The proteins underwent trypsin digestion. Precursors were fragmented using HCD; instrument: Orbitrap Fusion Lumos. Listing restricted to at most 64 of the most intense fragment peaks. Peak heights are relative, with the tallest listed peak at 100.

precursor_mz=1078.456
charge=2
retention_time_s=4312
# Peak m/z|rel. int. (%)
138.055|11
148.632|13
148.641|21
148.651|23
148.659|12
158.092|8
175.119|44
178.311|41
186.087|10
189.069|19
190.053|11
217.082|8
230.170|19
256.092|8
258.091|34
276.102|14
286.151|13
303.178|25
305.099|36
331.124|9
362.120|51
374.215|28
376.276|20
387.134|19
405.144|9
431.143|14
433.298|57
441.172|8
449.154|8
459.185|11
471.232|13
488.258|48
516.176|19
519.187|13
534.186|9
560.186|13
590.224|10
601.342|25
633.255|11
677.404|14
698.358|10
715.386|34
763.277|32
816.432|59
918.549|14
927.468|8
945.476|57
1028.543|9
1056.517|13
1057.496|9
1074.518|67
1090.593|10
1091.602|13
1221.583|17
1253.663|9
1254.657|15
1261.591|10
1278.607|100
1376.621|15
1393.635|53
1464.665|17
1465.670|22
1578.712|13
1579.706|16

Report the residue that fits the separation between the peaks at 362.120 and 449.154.
gap=87.034; residue=serine (S); residue mass=87.032

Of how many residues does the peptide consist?
Residue count: 19.

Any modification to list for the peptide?
Yes. Modification entry: acetylation on the N-terminus.

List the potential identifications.
#1 (+42.01)-MMGSENADGFEETNLNAQR (0.99)

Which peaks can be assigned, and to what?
{"y(1)": 175.12, "y(2)": 303.18, "y(3)": 374.22, "y(4)": 488.26, "y(5)": 601.34, "y(6)": 715.39, "y(7)": 816.43, "y(8)": 945.48, "y(9)": 1074.52, "y(10)": 1221.58, "y(11)": 1278.61, "y(12)": 1393.64, "y(13)": 1464.67, "y(14)": 1578.71, "b(2)": 305.10, "b(3)": 362.12, "b(4)": 449.15, "b(7)": 763.28, "y(1)-17": 158.09, "y(2)-17": 286.15, "y(4)-17": 471.23, "y(6)-17": 698.36, "y(8)-18": 927.47, "y(9)-18": 1056.52, "y(9)-17": 1057.50, "y(11)-17": 1261.59, "b(4)-18": 431.14, "b(5)-18": 560.19, "internal NA": 186.09, "internal MG": 189.07, "internal SE": 217.08, "internal MGS-18": 258.09, "internal MGS": 276.10, "internal SEN": 331.12, "internal MGSE": 405.14, "y(13) 13C": 1465.67, "y(14) 13C": 1579.71}

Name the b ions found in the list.
b2, b3, b4 and b7.